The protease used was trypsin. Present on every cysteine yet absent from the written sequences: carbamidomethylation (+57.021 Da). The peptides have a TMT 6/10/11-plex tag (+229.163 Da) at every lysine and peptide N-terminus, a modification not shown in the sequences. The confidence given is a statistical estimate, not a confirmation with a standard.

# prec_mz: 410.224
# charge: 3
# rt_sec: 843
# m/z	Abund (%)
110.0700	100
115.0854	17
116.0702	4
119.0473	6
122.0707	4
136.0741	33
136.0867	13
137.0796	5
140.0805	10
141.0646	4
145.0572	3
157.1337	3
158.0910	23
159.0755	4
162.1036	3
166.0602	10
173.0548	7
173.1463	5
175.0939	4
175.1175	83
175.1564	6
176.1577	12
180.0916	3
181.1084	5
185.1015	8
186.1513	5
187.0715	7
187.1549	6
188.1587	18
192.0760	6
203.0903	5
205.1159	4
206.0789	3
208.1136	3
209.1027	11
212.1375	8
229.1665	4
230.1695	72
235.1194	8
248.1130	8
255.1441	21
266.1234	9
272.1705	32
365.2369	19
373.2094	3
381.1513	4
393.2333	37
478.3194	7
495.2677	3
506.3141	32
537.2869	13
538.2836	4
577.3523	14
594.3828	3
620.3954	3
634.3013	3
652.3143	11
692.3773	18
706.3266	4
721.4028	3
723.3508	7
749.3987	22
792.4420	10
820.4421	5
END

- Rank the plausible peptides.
  YLADGAHPR (confidence 99%)

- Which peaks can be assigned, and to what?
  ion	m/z
y1	175.1175
y2	272.1705
y3^2	205.1159
y5	537.2869
y6	652.3143
y7	723.3508
b1	393.2333
b2	506.3141
b3	577.3523
b4	692.3773
b5	749.3987
b6	820.4421
y1-17	158.0910
y2-17	255.1441
y6-18	634.3013
y7-17	706.3266
a1	365.2369
a2	478.3194
a5	721.4028
a6	792.4420
AD-28 internal	159.0755
DG internal	173.0548
AH-28 internal	181.1084
AD internal	187.0715
AH internal	209.1027
HP internal	235.1194
GAH internal	266.1234
DGAH internal	381.1513
imm H	110.0700
imm Y	136.0741
intact tag	230.1695

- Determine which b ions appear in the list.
  b1, b2, b3, b4, b5 and b6.

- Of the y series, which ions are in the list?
  y1, y2, y3, y5, y6 and y7.

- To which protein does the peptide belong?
  T-complex 1 subunit zeta (HaLaN_23301, A0A6A0A165, Haematococcus lacustris), residues 64 to 72.